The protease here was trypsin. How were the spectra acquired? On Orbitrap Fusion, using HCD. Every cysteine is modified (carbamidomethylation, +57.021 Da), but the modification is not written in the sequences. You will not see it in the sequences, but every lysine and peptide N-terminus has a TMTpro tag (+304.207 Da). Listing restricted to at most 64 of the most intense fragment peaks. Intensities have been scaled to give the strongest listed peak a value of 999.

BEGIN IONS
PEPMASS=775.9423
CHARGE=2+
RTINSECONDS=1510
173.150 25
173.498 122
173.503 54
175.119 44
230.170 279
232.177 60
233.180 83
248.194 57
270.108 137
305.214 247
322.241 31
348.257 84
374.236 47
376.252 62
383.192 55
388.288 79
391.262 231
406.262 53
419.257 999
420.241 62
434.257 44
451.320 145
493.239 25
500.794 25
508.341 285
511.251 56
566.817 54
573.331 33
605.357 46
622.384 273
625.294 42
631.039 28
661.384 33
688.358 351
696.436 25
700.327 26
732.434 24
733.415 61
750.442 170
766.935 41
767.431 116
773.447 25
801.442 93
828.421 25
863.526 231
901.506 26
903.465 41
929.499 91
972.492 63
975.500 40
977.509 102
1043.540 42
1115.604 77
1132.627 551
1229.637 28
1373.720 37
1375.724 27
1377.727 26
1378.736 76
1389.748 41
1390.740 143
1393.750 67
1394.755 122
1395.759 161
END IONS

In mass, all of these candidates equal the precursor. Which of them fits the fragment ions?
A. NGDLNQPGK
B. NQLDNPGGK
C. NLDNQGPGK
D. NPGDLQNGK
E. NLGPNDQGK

D fits best.

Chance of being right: 0.99
Peak assignments: int(PGD) = 270.108, tag ion = 305.214, int(PGDL) = 383.192, a1 = 391.262, b1 = 419.257, y1 = 451.320, y2 = 508.341, int(PGDLQ) = 511.251, y8²⁺ = 566.817, b3 = 573.331, y3-NH3 = 605.357, y3 = 622.384, int(PGDLQN) = 625.294, b4 = 688.358, y4-H2O = 732.434, y4-NH3 = 733.415, y4 = 750.442, precursor-H2O²⁺ = 766.935, precursor-NH3²⁺ = 767.431, a5 = 773.447, b5 = 801.442, y5 = 863.526, a6 = 901.506, b6 = 929.499, b7 = 1043.540, y8-NH3 = 1115.604, y8 = 1132.627